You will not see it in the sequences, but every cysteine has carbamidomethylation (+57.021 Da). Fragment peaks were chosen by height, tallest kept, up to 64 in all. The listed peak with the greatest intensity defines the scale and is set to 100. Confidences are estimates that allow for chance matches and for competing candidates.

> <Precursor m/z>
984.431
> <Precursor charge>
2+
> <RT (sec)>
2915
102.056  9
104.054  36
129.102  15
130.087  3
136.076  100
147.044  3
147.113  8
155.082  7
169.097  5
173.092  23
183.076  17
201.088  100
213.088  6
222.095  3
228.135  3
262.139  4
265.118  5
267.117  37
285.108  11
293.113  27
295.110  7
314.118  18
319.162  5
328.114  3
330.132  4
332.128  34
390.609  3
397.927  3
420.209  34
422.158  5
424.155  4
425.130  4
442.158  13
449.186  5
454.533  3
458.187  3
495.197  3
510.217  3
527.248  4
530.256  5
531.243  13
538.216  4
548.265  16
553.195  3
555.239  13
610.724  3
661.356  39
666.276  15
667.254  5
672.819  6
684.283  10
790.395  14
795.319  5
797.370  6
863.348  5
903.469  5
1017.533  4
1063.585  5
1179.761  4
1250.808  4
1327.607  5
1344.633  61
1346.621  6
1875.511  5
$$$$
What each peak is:
| m/z | ion |
|---|---|
| 147.113 | y1 +K |
| 262.139 | y2 +D |
| 319.162 | y3 +G |
| 420.209 | y4 +T |
| 548.265 | y5 +Q |
| 661.356 | y6 +L |
| 790.395 | y7 +E |
| 1017.533 | y9 +NL |
| 1344.633 | y12 +PDD |
| 672.819 | y12²⁺ |
| 201.088 | b2 +EA |
| 332.128 | b3 +M |
| 495.197 | b4 +Y |
| 129.102 | y1-H2O |
| 130.087 | y1-NH3 |
| 530.256 | y5-H2O |
| 531.243 | y5-NH3 |
| 1327.607 | y12-NH3 |
| 183.076 | b2-H2O |
| 314.118 | b3-H2O |
| 102.056 | a1 |
| 173.092 | a2 |
| 213.088 | internal PD |
| 228.135 | internal NL |
| 265.118 | internal YE-CO |
| 267.117 | internal MY-CO |
| 293.113 | internal YE |
| 295.110 | internal MY |
| 328.114 | internal PDD |
| 424.155 | internal MYE |
| 442.158 | internal PDDN |
| 458.187 | internal DDNL |
| 555.239 | internal PDDNL |
| 684.283 | internal PDDNLE |
| 104.054 | imm. M |
| 136.076 | imm. Y |
Best candidate: EAMYEPDDNLELQTGDK - 99%
Mods: none | Calculated monoisotopic mass: 1966.8466 Da | Bonds covered: 12 of 16 | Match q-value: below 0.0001 | Source protein: Trk system potassium uptake protein TrkA (HMPREF9195_02003, A0AA87NKG9) | Measured neutral mass: 1966.847 Da

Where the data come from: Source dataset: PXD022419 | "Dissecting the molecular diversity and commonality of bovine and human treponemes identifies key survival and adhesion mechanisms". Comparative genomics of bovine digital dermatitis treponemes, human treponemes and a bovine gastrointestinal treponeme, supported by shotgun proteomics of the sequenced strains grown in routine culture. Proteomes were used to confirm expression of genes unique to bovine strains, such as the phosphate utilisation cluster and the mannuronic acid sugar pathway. Experimental condition: material: cell pellet. For digestion, trypsin was used. Which instrument? Q Exactive.